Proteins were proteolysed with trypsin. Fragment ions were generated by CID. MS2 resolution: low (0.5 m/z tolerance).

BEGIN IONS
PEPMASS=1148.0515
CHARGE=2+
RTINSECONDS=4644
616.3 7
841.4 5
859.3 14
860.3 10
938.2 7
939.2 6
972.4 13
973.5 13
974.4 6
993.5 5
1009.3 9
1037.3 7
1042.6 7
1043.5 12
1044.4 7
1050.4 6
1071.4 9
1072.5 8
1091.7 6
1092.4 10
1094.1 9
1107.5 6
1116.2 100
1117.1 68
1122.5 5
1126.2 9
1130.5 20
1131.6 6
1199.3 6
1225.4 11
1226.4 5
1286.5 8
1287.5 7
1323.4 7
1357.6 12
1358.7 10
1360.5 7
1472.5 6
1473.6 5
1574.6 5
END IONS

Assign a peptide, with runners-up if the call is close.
{"LPM[Oxidation]FGC[Carbamidomethyl]TDASQVLNELQEVK": "very high"}

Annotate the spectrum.
y5: 616.3
y7: 859.3
y8: 972.4
y9: 1071.4
y11: 1286.5
y12: 1357.6
y13: 1472.5
b8: 938.2
b9: 1009.3
b12: 1323.4
y7-18: 841.4
y9 isotope: 1072.5
y11 isotope: 1287.5
y12 isotope: 1358.7
y13 isotope: 1473.6

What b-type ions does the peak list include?
b8, b9 and b12.

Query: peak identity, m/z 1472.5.
m/z 1472.5 is due to y13, that is, the last 13 residues (DASQVLNELQEVK), charge 1+.

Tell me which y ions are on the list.
y5, y7, y8, y9, y11, y12 and y13.